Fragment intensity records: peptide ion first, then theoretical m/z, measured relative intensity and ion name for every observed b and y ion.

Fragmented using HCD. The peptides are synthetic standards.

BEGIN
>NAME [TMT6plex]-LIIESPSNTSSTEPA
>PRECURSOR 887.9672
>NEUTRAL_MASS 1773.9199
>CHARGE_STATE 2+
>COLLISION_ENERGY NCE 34
peak_mz   Intensity Annotation
187.108   100       y2
316.150   1         y3
343.254   10        b1
456.338   20        b2
569.422   18        b3
698.465   34        b4
785.497   52        b5
969.582   10        b7
1083.625  8         b8
1184.672  5         b9
1271.704  4         b10
1358.736  2         b11
1459.784  2         b12
1588.827  5         b13
END

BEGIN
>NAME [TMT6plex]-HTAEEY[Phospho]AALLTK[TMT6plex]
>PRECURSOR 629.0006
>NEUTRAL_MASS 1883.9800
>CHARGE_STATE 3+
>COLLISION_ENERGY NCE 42
peak_mz   Intensity Annotation
184.118   1         b1^2
234.642   5         b2^2
270.161   7         b3^2
334.682   23        b4^2
367.229   17        b1
376.276   51        y1
399.203   57        b5^2
468.277   15        b2
477.323   86        y2
520.718   100       b6^2
539.314   21        b3
556.237   23        b7^2
590.407   48        y3
668.357   26        b4
703.492   15        y4
774.529   7         y5
797.399   27        b5
845.566   2         y6
1040.429  7         b6
1111.466  6         b7
1182.503  6         b8
END

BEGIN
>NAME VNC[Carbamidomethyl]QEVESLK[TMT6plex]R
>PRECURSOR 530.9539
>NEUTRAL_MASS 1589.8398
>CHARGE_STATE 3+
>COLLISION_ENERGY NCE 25
peak_mz   Intensity Annotation
175.119   4         y1
214.119   19        b2
366.750   6         y4^2
374.149   6         b3
431.271   10        y5^2
480.806   15        y6^2
545.327   27        y7^2
609.356   37        y8^2
689.372   100       y9^2
708.871   1         b10^2
746.393   42        y10^2
END

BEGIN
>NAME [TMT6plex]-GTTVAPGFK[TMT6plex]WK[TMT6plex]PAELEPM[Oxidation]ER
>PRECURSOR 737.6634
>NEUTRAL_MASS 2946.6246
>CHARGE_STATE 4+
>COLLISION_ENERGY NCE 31
peak_mz   Intensity Annotation
175.119   29        y1
548.250   29        y4
588.355   14        b4
621.048   86        b11^3
659.393   43        b5
720.092   29        b14^3
763.754   29        y15^3
800.801   100       b16^3
925.178   29        b19^3
1087.509  29        y9
END